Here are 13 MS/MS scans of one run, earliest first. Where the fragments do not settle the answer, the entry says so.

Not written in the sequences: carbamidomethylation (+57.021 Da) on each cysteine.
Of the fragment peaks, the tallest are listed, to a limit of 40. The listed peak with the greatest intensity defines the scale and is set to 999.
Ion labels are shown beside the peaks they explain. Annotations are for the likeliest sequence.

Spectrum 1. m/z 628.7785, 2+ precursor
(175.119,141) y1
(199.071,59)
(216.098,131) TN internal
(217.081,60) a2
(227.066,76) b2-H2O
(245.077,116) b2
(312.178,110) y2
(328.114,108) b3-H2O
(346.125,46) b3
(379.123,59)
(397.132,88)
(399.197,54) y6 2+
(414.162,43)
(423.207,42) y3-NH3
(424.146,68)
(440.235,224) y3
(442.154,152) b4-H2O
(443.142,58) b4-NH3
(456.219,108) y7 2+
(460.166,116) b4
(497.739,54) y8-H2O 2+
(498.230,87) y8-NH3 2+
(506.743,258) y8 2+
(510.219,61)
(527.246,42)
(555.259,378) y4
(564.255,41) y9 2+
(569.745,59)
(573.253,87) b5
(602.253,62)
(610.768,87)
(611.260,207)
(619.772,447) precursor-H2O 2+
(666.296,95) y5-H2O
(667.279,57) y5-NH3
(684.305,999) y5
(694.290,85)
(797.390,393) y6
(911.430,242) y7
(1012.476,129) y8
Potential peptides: {"EDTNIEDQHR": 0.99}

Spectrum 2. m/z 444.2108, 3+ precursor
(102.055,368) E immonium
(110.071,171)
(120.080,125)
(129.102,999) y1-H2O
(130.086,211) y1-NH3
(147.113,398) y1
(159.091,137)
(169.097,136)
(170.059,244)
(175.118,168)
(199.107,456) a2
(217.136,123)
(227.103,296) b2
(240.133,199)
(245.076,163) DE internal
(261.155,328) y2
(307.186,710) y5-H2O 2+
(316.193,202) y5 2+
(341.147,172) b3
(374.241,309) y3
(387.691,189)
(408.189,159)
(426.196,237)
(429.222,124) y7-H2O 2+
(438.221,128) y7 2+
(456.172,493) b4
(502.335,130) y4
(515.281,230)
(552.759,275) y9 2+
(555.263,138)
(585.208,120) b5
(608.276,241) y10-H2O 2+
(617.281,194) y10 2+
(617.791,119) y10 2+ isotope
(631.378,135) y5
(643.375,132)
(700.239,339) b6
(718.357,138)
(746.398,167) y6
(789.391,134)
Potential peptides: {"PENDEDEKINK": 0.99}

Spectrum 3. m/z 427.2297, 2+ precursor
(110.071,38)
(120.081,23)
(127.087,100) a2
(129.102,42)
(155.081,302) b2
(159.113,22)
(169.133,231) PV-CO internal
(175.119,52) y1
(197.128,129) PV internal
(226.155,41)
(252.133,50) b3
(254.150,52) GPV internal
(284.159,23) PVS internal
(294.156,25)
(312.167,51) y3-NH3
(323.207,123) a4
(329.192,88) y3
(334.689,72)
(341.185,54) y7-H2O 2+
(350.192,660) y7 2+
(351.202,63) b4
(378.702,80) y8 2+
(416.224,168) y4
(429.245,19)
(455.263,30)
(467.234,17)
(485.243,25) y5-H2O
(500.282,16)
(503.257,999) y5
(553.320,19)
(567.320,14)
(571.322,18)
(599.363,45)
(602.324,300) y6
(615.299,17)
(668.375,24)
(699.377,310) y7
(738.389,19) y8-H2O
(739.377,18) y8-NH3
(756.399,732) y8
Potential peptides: {"PGPVSSPGR": 0.99}

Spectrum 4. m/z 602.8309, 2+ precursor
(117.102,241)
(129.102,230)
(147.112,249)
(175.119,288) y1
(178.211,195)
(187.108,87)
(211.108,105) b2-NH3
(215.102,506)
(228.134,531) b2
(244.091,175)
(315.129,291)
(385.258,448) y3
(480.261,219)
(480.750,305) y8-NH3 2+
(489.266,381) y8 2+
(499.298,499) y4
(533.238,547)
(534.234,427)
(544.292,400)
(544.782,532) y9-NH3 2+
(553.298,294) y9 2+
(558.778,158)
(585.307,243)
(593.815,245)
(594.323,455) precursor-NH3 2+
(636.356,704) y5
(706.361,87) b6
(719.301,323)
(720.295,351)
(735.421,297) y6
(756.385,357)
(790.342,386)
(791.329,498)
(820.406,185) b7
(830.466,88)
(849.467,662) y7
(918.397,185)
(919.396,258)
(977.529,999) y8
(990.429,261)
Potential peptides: {"VQQNVHNPIR": 0.99}

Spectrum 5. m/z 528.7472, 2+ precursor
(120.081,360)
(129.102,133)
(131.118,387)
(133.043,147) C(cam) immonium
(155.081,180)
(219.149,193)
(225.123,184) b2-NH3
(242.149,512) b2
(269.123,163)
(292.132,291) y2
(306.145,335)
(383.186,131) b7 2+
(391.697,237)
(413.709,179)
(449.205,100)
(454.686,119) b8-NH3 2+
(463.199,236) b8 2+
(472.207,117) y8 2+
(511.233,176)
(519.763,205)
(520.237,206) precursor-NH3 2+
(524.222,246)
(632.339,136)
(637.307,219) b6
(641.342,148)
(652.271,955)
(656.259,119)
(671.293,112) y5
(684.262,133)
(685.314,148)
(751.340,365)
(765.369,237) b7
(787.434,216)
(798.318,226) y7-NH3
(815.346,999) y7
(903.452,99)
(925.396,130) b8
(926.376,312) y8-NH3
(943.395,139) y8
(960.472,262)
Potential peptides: {"LQGSHNQCL": 0.99}

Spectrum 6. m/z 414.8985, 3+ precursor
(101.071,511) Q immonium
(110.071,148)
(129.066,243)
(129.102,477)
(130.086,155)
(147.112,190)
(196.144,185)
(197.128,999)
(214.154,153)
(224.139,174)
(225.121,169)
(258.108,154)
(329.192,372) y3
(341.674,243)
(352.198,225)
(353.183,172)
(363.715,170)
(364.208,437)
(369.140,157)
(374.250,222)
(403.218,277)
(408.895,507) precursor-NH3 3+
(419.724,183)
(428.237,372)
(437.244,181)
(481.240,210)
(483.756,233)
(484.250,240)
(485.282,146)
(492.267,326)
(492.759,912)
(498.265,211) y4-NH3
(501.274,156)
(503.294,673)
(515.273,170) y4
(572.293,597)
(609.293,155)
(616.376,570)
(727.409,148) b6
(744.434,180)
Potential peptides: {"VLQCLLWGPR at M+1": 0.55, "QQLEAVNEAIK": 0.25, "another sequence or form": 0.20}
The evidence is split between these peptides.

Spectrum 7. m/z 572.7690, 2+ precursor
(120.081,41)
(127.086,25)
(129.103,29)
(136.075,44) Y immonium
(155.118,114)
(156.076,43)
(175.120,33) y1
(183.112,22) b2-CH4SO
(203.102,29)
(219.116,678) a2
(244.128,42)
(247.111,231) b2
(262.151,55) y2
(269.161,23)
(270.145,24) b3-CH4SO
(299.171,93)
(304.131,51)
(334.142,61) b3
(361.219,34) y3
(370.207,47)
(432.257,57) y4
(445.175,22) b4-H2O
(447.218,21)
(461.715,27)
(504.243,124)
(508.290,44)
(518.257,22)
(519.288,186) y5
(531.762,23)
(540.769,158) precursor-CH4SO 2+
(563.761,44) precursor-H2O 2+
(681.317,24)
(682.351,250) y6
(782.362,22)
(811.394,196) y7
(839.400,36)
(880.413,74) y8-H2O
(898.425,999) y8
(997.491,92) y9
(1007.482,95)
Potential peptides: {"M(ox)VSEYSAVSR": 0.99}

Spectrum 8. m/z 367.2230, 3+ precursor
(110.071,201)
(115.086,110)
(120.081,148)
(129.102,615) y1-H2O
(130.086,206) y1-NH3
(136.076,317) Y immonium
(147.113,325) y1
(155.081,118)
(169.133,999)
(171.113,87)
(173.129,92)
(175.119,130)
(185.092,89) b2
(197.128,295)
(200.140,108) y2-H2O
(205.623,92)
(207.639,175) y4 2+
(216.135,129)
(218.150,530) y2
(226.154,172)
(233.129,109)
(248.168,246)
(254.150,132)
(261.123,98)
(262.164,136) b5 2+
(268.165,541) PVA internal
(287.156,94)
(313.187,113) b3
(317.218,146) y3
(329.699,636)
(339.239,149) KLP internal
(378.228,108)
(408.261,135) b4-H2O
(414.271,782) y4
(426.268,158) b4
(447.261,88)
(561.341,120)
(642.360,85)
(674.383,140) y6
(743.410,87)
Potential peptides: {"PSKLPYPVAK": 0.99}

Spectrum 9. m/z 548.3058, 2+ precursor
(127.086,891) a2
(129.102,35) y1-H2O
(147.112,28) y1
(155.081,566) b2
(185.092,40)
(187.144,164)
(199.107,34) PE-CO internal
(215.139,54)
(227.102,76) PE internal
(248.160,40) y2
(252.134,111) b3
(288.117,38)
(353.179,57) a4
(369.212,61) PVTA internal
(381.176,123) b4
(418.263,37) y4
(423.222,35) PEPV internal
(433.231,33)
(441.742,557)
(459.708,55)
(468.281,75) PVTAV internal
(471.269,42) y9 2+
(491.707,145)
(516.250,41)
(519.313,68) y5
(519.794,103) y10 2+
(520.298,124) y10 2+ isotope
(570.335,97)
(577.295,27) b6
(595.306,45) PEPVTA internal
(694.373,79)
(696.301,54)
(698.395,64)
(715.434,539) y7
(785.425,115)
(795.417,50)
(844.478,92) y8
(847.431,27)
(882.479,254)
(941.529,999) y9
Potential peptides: {"GPPEPVTAVTK": 0.99}

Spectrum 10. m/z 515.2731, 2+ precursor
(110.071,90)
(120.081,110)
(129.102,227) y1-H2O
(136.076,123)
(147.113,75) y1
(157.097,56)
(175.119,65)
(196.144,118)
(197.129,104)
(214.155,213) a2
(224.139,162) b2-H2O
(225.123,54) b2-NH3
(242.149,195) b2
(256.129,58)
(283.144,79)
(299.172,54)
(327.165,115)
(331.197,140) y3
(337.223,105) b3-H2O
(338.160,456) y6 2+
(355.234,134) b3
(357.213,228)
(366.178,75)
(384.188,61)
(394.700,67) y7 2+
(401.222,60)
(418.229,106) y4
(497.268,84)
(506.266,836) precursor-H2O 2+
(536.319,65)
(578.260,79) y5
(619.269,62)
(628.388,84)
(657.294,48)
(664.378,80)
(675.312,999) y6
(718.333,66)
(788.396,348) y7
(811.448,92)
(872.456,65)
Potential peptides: {"QLLPCSPSK": 0.99}

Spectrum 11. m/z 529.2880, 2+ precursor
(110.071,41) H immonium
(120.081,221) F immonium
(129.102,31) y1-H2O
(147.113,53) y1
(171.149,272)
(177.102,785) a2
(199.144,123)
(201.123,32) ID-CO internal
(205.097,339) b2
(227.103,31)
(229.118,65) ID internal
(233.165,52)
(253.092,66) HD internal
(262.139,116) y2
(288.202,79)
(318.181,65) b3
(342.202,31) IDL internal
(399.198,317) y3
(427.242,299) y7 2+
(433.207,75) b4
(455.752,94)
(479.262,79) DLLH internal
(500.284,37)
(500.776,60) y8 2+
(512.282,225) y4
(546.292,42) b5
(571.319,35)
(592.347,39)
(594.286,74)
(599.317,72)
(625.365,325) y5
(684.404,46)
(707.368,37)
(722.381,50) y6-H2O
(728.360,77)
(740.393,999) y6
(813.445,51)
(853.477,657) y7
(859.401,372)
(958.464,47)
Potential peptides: {"GFIDLLHDK": 0.99}

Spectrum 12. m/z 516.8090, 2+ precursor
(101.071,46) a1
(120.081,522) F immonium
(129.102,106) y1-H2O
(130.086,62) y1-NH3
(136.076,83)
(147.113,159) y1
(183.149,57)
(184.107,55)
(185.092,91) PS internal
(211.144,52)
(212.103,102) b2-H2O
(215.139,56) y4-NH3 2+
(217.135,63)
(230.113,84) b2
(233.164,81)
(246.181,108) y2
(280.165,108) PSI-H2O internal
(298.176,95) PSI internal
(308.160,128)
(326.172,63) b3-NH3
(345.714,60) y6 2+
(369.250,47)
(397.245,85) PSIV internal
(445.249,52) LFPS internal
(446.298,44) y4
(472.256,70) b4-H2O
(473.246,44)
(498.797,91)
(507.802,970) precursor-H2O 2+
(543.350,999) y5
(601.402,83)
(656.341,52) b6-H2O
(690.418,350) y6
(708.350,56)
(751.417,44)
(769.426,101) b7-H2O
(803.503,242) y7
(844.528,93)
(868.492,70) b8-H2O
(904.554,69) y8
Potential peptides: {"QTLFPSIVK": 0.99}

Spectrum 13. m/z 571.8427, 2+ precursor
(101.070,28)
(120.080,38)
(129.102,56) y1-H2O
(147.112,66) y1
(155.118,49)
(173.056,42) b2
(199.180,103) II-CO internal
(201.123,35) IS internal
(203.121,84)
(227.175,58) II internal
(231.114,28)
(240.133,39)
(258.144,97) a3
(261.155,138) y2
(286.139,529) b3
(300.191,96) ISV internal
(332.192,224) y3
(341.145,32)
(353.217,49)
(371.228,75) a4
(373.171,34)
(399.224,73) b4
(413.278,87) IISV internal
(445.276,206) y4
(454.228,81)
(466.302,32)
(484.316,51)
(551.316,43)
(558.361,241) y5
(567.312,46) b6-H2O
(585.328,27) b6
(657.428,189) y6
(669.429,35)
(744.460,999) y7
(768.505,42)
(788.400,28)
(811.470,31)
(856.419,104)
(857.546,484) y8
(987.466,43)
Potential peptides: {"GDIISVIIANK": 0.99}

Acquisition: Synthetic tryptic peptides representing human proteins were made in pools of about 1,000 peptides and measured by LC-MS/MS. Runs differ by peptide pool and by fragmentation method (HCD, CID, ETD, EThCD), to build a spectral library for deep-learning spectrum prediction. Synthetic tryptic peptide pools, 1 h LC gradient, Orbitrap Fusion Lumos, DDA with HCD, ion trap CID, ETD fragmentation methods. Sample conditions: run type: standard; material: synthetic tryptic peptide pool. Fragment ions were generated by HCD. No biological sample was used; the peptides were synthesised.